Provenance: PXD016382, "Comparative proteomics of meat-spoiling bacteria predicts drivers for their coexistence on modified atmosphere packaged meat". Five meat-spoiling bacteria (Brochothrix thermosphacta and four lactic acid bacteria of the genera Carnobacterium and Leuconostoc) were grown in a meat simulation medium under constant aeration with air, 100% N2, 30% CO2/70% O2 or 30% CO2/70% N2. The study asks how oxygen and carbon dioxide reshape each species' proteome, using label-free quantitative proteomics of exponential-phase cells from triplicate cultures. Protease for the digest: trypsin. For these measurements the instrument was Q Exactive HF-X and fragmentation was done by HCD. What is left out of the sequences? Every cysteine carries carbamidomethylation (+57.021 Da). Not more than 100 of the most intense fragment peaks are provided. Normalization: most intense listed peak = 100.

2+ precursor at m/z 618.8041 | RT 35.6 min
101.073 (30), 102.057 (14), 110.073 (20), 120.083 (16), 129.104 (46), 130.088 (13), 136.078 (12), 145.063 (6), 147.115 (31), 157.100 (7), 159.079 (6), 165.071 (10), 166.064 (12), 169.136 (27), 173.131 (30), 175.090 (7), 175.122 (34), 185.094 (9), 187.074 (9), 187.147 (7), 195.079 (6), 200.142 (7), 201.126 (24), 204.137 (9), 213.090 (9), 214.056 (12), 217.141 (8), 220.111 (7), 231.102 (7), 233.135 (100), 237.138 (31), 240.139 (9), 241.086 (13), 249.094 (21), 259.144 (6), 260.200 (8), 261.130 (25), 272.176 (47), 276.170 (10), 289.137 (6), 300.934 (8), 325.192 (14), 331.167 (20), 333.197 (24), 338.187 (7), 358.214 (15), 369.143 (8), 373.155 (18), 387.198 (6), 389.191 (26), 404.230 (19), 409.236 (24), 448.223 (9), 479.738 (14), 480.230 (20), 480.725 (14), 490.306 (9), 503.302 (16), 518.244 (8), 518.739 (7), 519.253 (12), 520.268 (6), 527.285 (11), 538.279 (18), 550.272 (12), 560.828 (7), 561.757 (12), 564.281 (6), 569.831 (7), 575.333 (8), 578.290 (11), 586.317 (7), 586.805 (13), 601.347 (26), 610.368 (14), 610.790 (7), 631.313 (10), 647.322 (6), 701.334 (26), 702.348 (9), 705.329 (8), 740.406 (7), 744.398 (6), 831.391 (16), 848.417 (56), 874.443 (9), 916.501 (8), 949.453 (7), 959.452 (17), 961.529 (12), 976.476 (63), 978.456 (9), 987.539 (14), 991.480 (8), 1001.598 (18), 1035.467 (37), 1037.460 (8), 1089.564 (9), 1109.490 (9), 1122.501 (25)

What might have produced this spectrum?
M[Oxidation]IQFYEHPR
Confidence in the match: 0.99

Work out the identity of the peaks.
101.073: immonium Q, 102.057: immonium E, 110.073: immonium H, 120.083: immonium F, 136.078: immonium Y, 175.122: y1, 233.135: a2, 261.130: b2, 272.176: y2, 325.192: b3-CH4SO, 389.191: b3, 409.236: y3, 479.738: y7-H2O 2+, 480.230: y7-NH3 2+, 520.268: y4-H2O, 538.279: y4, 586.805: prec-CH4SO 2+, 831.391: y6-NH3, 848.417: y6, 959.452: y7-NH3, 976.476: y7, 1089.564: y8

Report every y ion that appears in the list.
y1, y2, y3, y4, y6, y7 and y8.

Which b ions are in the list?
b2 and b3.